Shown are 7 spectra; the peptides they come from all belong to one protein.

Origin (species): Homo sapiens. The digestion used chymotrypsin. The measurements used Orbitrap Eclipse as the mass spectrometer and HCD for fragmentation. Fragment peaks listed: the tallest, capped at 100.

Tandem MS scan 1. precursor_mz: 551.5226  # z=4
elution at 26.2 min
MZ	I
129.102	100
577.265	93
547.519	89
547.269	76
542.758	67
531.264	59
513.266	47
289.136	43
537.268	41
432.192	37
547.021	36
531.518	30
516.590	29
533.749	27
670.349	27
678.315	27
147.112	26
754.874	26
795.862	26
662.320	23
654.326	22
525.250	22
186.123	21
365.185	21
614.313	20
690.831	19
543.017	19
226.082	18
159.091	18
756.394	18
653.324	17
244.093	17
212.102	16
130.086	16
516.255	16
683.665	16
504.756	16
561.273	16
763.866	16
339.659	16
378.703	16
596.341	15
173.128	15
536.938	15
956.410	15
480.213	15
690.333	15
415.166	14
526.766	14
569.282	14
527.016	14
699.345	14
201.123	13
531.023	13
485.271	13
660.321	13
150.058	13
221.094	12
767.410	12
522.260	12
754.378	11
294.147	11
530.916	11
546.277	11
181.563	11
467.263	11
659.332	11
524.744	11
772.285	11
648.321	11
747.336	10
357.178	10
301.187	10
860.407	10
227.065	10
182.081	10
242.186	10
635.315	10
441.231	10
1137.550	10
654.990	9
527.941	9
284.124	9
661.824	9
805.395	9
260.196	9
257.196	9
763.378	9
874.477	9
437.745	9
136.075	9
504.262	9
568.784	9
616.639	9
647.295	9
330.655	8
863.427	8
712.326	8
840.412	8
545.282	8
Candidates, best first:
- QDIKKPAEDEWGKTPDAM[Oxidation]K (very strong)
Fragment annotation:
m/z 147.112: y1
m/z 294.147: y2
m/z 365.185: y3
m/z 480.213: y4
m/z 577.265: y5
m/z 289.136: y5^2
m/z 678.315: y6
m/z 339.659: y6^2
m/z 863.427: y8
m/z 525.250: y9^2
m/z 647.295: y11^2
m/z 747.336: y13^2
m/z 795.862: y14^2
m/z 530.916: y14^3
m/z 244.093: b2
m/z 357.178: b3
m/z 485.271: b4
m/z 513.266: b9^2
m/z 699.345: b12^2
m/z 763.378: b13^2
m/z 129.102: y1-H2O
m/z 130.086: y1-NH3
m/z 301.187: y3-CH4SO
m/z 614.313: y6-CH4SO
m/z 330.655: y6-H2O^2
m/z 516.255: y9-H2O^2
m/z 226.082: b2-H2O
m/z 227.065: b2-NH3
m/z 467.263: b4-H2O
m/z 596.341: b5-NH3
m/z 504.262: b9-H2O^2
m/z 504.756: b9-NH3^2
m/z 1137.550: b10-NH3
m/z 568.784: b10-H2O^2
m/z 569.282: b10-NH3^2
m/z 661.824: b11-H2O^2
m/z 662.320: b11-NH3^2
m/z 690.333: b12-H2O^2
m/z 690.831: b12-NH3^2
m/z 754.378: b13-H2O^2
m/z 754.874: b13-NH3^2
m/z 805.395: b14-NH3^2
m/z 547.021: prec-H2O^4
m/z 547.269: prec-NH3^4
m/z 186.123: internal GK
m/z 242.186: internal IK
m/z 257.196: internal KK
m/z 284.124: internal PDA
m/z 159.091: Imm-W
m/z 547.519: prec-NH3^4+i

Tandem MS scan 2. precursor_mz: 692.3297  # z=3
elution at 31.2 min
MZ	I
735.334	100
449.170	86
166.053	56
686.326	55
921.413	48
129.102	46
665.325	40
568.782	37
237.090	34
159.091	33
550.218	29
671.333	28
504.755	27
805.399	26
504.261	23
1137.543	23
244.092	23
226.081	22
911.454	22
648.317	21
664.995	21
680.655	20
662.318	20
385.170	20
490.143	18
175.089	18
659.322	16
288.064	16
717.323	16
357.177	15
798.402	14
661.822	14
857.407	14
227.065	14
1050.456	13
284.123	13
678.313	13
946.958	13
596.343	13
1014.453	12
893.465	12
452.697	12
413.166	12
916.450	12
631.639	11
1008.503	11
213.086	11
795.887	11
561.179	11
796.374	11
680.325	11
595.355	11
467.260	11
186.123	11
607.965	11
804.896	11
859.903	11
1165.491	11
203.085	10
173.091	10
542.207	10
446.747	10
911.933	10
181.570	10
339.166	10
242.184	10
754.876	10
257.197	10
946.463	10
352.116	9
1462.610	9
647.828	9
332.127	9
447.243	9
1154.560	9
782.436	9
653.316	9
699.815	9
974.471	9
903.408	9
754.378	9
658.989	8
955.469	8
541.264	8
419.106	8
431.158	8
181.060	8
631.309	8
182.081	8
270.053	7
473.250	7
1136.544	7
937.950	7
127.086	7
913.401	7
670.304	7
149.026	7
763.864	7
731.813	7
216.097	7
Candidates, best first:
- QDIKKPAEDEWGKTPDAM[Oxidation] (very strong)
Fragment annotation:
m/z 166.053: y1
m/z 237.090: y2
m/z 352.116: y3
m/z 449.170: y4
m/z 550.218: y5
m/z 678.313: y6
m/z 735.334: y7
m/z 921.413: y8
m/z 1050.456: y9
m/z 1165.491: y10
m/z 1462.610: y13
m/z 731.813: y13^2
m/z 859.903: y15^2
m/z 916.450: y16^2
m/z 244.092: b2
m/z 357.177: b3
m/z 1154.560: b10
m/z 955.469: b17^2
m/z 173.091: y2-CH4SO
m/z 385.170: y4-CH4SO
m/z 431.158: y4-H2O
m/z 671.333: y7-CH4SO
m/z 717.323: y7-H2O
m/z 903.408: y8-H2O
m/z 452.697: y8-NH3^2
m/z 699.815: y13-CH4SO^2
m/z 226.081: b2-H2O
m/z 227.065: b2-NH3
m/z 339.166: b3-H2O
m/z 467.260: b4-H2O
m/z 595.355: b5-H2O
m/z 596.343: b5-NH3
m/z 893.465: b8-NH3
m/z 446.747: b8-H2O^2
m/z 447.243: b8-NH3^2
m/z 1008.503: b9-NH3
m/z 504.261: b9-H2O^2
m/z 504.755: b9-NH3^2
m/z 1136.544: b10-H2O
m/z 1137.543: b10-NH3
m/z 568.782: b10-H2O^2
m/z 661.822: b11-H2O^2
m/z 662.318: b11-NH3^2
m/z 754.378: b13-H2O^2
m/z 754.876: b13-NH3^2
m/z 804.896: b14-H2O^2
m/z 805.399: b14-NH3^2
m/z 946.463: b17-H2O^2
m/z 946.958: b17-NH3^2
m/z 216.097: a2
m/z 686.326: prec-H2O^3
m/z 186.123: internal GK
m/z 213.086: internal PD
m/z 242.184: internal IK
m/z 257.197: internal KK
m/z 284.123: internal PDA
m/z 413.166: internal PAED
m/z 473.250: internal WGKT
m/z 542.207: internal PAEDE
m/z 159.091: Imm-W

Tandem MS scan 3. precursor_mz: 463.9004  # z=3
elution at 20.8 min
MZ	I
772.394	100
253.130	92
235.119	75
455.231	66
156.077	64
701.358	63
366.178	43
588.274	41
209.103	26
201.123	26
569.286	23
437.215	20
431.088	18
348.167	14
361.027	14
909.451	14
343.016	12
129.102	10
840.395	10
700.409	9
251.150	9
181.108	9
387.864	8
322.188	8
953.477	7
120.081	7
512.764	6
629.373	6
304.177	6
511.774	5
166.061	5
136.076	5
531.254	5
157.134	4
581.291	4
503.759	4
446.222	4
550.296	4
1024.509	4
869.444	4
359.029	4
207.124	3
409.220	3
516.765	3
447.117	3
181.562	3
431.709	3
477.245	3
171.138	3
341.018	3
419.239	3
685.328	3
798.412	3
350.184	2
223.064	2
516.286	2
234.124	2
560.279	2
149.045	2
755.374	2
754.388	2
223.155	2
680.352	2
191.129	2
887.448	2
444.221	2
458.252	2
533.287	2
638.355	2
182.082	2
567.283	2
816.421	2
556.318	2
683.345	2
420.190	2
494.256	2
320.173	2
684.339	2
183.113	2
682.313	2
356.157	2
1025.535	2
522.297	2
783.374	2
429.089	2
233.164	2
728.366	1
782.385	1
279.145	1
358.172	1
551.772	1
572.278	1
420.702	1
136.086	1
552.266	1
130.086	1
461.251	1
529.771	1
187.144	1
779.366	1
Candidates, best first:
- DLHALGSARTDPH (very strong)
Fragment annotation:
m/z 156.077: y1
m/z 253.130: y2
m/z 783.374: y7
m/z 840.395: y8
m/z 420.702: y8^2
m/z 953.477: y9
m/z 477.245: y9^2
m/z 1024.509: y10
m/z 512.764: y10^2
m/z 581.291: y11^2
m/z 387.864: y11^3
m/z 366.178: b3
m/z 437.215: b4
m/z 550.296: b5
m/z 461.251: b9^2
m/z 511.774: b10^2
m/z 569.286: b11^2
m/z 235.119: y2-H2O
m/z 503.759: y10-H2O^2
m/z 348.167: b3-H2O
m/z 560.279: b11-H2O^2
m/z 201.123: a2
m/z 409.220: a4
m/z 322.188: internal LHA
m/z 444.221: internal ARTD

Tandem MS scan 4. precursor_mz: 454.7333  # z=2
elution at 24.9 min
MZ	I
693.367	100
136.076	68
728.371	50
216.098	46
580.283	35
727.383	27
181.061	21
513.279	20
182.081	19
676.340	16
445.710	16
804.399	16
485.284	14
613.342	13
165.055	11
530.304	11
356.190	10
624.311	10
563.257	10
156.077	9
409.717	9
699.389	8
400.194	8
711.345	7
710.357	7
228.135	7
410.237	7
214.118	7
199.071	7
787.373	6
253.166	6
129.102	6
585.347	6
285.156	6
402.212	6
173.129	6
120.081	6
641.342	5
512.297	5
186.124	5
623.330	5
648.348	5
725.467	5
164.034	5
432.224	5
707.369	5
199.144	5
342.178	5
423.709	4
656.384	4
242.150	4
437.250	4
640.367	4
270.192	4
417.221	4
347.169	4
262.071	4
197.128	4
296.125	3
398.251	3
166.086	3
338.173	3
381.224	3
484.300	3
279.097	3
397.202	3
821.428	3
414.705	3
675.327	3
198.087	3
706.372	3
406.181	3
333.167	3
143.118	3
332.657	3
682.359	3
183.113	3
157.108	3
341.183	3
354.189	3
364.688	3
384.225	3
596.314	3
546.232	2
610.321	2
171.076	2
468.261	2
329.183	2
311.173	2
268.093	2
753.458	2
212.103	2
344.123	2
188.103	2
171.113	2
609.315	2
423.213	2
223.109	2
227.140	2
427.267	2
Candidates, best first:
- SQIRQNY (very strong)
Fragment annotation:
m/z 182.081: y1
m/z 296.125: y2
m/z 580.283: y4
m/z 693.367: y5
m/z 821.428: y6
m/z 216.098: b2
m/z 329.183: b3
m/z 485.284: b4
m/z 613.342: b5
m/z 727.383: b6
m/z 279.097: y2-NH3
m/z 563.257: y4-NH3
m/z 676.340: y5-NH3
m/z 804.399: y6-NH3
m/z 198.087: b2-H2O
m/z 199.071: b2-NH3
m/z 311.173: b3-H2O
m/z 468.261: b4-NH3
m/z 596.314: b5-NH3
m/z 710.357: b6-NH3
m/z 188.103: a2
m/z 585.347: a5
m/z 699.389: a6
m/z 242.150: internal QI
m/z 270.192: internal IR
m/z 398.251: internal QIR
m/z 512.297: internal IRQN
m/z 136.076: Imm-Y

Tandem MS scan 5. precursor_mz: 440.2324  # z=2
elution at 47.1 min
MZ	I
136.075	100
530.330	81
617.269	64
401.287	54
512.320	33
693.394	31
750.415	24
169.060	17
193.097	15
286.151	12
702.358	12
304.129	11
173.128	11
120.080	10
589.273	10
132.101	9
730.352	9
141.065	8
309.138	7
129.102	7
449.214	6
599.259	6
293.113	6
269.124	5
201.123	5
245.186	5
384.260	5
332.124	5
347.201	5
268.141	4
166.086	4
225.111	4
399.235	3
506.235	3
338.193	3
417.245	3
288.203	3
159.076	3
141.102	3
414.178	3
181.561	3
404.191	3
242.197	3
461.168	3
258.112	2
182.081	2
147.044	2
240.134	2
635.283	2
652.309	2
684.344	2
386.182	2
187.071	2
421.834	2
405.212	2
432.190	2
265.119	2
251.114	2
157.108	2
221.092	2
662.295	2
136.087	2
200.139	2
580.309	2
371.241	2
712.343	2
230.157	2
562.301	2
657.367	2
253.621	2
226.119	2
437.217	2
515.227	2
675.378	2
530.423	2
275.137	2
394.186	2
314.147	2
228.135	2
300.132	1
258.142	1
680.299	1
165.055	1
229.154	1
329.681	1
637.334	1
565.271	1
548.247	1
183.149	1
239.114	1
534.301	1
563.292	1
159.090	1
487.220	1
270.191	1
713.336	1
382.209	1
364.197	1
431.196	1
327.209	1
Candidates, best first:
- EGYERLL (very strong)
Fragment annotation:
m/z 132.101: y1
m/z 245.186: y2
m/z 401.287: y3
m/z 530.330: y4
m/z 693.394: y5
m/z 347.201: y5^2
m/z 750.415: y6
m/z 187.071: b2
m/z 635.283: b5
m/z 384.260: y3-NH3
m/z 512.320: y4-H2O
m/z 675.378: y5-H2O
m/z 338.193: y5-H2O^2
m/z 169.060: b2-H2O
m/z 332.124: b3-H2O
m/z 461.168: b4-H2O
m/z 617.269: b5-H2O
m/z 309.138: b5-H2O^2
m/z 730.352: b6-H2O
m/z 159.076: a2
m/z 193.097: internal GY-CO
m/z 221.092: internal GY
m/z 242.197: internal RL-CO
m/z 265.119: internal YE-CO
m/z 268.141: internal ER-H2O
m/z 270.191: internal RL
m/z 286.151: internal ER
m/z 293.113: internal YE
m/z 399.235: internal ERL
m/z 449.214: internal YER
m/z 506.235: internal GYER
m/z 562.301: internal YERL
m/z 136.075: Imm-Y

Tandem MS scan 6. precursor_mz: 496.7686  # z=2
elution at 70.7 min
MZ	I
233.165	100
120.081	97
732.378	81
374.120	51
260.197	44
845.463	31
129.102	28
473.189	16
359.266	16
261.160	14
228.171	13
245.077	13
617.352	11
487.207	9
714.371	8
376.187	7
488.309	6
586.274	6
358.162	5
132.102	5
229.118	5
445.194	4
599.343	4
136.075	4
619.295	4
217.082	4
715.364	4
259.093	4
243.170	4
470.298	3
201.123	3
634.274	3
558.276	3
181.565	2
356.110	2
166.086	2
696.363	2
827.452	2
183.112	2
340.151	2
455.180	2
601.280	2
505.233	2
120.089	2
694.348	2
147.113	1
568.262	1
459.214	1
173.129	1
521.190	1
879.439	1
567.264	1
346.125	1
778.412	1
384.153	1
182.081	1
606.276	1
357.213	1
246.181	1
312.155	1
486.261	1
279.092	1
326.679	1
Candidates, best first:
- FLDEEVKL (very strong)
Fragment annotation:
m/z 132.102: y1
m/z 260.197: y2
m/z 359.266: y3
m/z 488.309: y4
m/z 617.352: y5
m/z 732.378: y6
m/z 845.463: y7
m/z 261.160: b2
m/z 376.187: b3
m/z 505.233: b4
m/z 634.274: b5
m/z 243.170: y2-NH3
m/z 470.298: y4-H2O
m/z 599.343: y5-H2O
m/z 714.371: y6-H2O
m/z 827.452: y7-H2O
m/z 233.165: a2
m/z 606.276: a5
m/z 201.123: internal LD-CO
m/z 217.082: internal DE-CO
m/z 228.171: internal VK
m/z 229.118: internal LD
m/z 245.077: internal DE
m/z 259.093: internal EE
m/z 340.151: internal LDE-H2O
m/z 356.110: internal DEE-H2O
m/z 357.213: internal EVK
m/z 358.162: internal LDE
m/z 374.120: internal DEE
m/z 473.189: internal DEEV
m/z 487.207: internal LDEE
m/z 120.081: Imm-F

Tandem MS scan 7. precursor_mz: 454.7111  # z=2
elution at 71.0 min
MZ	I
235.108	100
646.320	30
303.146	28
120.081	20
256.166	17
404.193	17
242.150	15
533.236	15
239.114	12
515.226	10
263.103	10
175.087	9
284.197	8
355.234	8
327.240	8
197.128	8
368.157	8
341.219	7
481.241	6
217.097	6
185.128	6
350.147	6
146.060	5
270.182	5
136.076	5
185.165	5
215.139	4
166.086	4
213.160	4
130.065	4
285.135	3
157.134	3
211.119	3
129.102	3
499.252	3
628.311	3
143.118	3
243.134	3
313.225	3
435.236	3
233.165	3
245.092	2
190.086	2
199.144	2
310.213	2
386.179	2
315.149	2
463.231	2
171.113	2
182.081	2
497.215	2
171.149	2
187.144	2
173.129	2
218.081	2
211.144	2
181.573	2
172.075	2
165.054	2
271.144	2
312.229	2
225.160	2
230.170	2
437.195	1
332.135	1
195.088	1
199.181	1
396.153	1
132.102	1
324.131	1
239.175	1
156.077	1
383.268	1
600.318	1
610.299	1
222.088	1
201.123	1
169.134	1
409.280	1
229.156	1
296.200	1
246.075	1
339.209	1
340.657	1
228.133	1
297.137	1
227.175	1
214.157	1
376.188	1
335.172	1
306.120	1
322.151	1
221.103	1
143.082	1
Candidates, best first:
- DFLETHF (very strong)
Fragment annotation:
m/z 166.086: y1
m/z 303.146: y2
m/z 404.193: y3
m/z 533.236: y4
m/z 646.320: y5
m/z 263.103: b2
m/z 376.188: b3
m/z 285.135: y2-H2O
m/z 386.179: y3-H2O
m/z 515.226: y4-H2O
m/z 628.311: y5-H2O
m/z 245.092: b2-H2O
m/z 235.108: a2
m/z 211.119: internal TH-CO
m/z 215.139: internal LE-CO
m/z 221.103: internal TH-H2O
m/z 239.114: internal TH
m/z 243.134: internal LE
m/z 350.147: internal ETH-H2O
m/z 368.157: internal ETH
m/z 481.241: internal LETH
m/z 120.081: Imm-F

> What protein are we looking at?
Ferritin light chain (FTL, P02792).

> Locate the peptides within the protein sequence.
SQIRQNY (3-9), EGYERLL (61-67), QDIKKPAEDEWGKTPDAM (80-97), QDIKKPAEDEWGKTPDAMK (80-98), DLHALGSARTDPH (113-125), DFLETHF (128-134), FLDEEVKL (134-141).

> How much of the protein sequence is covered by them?
Covered: 60 of 175 residues = 34%.